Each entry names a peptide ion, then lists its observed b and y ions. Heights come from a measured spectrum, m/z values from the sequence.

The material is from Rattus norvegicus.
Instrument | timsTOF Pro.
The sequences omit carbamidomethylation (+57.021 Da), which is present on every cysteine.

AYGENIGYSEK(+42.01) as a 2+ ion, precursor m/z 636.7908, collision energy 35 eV
292.129 50 b(3)
318.166 39 y(2)
405.198 100 y(3)
421.172 46 b(4)
535.215 25 b(5)
568.261 59 y(4)
625.283 29 y(5)
648.299 44 b(6)
705.320 33 b(7)
738.367 23 y(6)
852.410 6 y(7)
868.384 23 b(8)
955.416 36 b(9)
981.452 41 y(8)
1038.474 23 y(9)
1084.458 37 b(10)

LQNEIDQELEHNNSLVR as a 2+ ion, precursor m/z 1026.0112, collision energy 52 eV
242.150 71 b(2)
485.235 100 b(4)
588.346 75 y(5)
702.389 32 y(6)
713.346 61 b(6)
839.448 52 y(7)
1081.575 32 y(9)
1453.703 36 y(12)

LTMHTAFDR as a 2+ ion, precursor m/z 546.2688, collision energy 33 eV
437.214 36 y(3)
508.251 73 y(4)
609.299 100 y(5)
746.358 10 y(6)
877.398 18 y(7)
978.446 21 y(8)

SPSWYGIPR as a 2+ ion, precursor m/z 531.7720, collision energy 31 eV
272.172 91 y(2)
442.277 31 y(4)
458.203 55 b(4)
605.341 89 y(5)
621.267 52 b(5)
791.372 26 b(7)
791.420 100 y(6)
878.452 25 y(7)
975.505 23 y(8)

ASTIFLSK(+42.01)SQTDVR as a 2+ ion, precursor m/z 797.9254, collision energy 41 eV
373.208 47 b(4)
389.214 65 y(3)
490.262 44 y(4)
520.277 57 b(5)
618.321 27 y(5)
633.361 77 b(6)
705.353 64 y(6)
875.458 61 y(7)
962.490 100 y(8)
1075.574 16 y(9)
1222.643 39 y(10)
1335.727 42 y(11)

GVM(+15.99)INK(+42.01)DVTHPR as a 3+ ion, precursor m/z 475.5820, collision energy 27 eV
255.643 58 y(4) 2+
272.172 50 y(2)
304.133 39 b(3)
305.177 48 y(5) 2+
409.231 54 y(3)
447.743 63 y(7) 2+
504.765 82 y(8) 2+
510.278 46 y(4)
561.307 38 y(9) 2+
609.347 74 y(5)
625.814 49 b(11) 2+
634.824 100 y(10) 2+
724.374 57 y(6)
894.479 31 y(7)
915.460 39 b(8)
1008.522 39 y(8)
1121.606 26 y(9)

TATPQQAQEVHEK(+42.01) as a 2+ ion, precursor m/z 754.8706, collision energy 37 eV
274.140 67 b(3)
455.225 100 y(3)
499.251 40 b(5)
554.293 82 y(4)
627.310 53 b(6)
683.336 42 y(5)
698.347 42 b(7)
811.394 52 y(6)
826.405 48 b(8)
882.432 97 y(7)
955.448 22 b(9)
1010.490 66 y(8)
1138.549 19 y(9)
1191.575 58 b(11)
1235.601 46 y(10)

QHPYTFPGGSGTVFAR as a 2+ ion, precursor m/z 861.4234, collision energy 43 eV
363.178 22 b(3)
526.241 36 b(4)
627.289 27 b(5)
774.357 10 b(6)
851.437 100 y(9)
948.490 93 y(10)
1095.558 72 y(11)
1329.622 10 b(13)
1456.722 81 y(14)

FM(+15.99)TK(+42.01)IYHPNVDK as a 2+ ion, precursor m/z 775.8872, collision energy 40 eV
262.140 50 y(2)
295.111 86 b(2)
361.208 48 y(3)
396.159 52 b(3)
475.251 44 y(4)
566.264 58 b(4)
572.304 100 y(5)
679.348 13 b(5)
709.363 32 y(6)
842.412 30 b(6)
872.426 37 y(7)
979.471 50 b(7)
985.510 36 y(8)
1155.616 25 y(9)
1190.566 49 b(9)
1256.663 41 y(10)
1289.635 40 b(10)